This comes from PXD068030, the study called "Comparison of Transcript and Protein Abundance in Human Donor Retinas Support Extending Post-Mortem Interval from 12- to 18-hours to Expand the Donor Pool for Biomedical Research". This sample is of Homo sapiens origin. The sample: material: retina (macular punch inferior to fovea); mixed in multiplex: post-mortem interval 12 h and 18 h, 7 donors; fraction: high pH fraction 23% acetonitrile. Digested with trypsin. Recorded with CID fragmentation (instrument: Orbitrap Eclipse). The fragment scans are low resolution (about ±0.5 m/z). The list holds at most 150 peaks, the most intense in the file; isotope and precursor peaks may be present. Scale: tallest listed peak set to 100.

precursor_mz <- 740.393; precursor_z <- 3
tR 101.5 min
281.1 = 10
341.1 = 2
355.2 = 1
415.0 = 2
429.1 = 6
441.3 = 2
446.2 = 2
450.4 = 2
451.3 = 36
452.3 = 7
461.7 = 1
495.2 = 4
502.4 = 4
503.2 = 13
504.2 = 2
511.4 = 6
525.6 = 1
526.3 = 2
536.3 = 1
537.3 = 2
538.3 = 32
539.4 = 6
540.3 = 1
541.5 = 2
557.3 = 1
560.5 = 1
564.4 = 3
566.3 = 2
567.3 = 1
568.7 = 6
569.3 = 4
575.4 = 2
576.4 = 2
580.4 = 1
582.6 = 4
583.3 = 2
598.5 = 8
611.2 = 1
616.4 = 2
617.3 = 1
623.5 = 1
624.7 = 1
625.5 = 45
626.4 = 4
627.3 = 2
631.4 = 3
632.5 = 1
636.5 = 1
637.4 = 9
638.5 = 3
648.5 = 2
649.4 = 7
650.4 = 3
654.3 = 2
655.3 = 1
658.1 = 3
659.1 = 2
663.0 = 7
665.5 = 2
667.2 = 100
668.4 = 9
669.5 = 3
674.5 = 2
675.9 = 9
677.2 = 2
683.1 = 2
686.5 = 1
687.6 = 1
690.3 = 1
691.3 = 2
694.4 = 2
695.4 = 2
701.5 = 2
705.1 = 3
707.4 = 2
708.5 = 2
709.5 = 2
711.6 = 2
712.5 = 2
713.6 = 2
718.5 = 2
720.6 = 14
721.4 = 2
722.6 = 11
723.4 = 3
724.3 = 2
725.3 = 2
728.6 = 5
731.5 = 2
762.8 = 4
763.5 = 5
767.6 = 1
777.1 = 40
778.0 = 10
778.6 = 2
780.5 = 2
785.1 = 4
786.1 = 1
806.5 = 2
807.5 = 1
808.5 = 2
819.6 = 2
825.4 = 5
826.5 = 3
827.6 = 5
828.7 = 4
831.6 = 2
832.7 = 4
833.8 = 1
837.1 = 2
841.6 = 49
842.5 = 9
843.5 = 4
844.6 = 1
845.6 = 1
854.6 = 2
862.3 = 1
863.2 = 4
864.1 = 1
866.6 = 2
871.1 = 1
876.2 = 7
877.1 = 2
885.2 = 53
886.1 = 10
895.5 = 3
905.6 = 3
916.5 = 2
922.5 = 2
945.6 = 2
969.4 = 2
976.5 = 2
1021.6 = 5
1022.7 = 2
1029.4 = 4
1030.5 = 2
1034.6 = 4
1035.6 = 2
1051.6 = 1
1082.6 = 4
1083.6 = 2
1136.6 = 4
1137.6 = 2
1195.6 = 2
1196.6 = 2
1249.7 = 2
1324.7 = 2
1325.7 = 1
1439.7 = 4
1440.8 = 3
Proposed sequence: HLMLPDFDLLEDIESK(+304.21)
Probability: 99%
Close rivals: -
Modified residues: a TMTpro tag on K16
Elemental formula: C94[13C]7H160N20[15N]2O31S
Monoisotopic mass: 2218.1516 Da
Matched intensity: 54%
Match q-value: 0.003
Protein: X-ray repair cross-complementing protein 5 (XRCC5, P13010)
Taxon: Homo sapiens
Residues whose order the peaks leave open: H1-L4, P5-D6, F7-D8
Peak labels: 451.3 y1; 452.3 y1 M+1; 495.2 b4; 538.3 y2; 539.4 y2 M+1; 598.5 b10++; 625.5 y8++; 649.4 y3-H2O; 663.0 b11++; 667.2 y3; 707.4 b6; 720.6 b12++; 777.1 b13++; 841.6 b14++; 863.2 y12++; 885.2 b15++; 895.5 y5; 1082.6 b9; 1083.6 b9 M+1; 1195.6 b10; 1439.7 b12; 1440.8 b12 M+1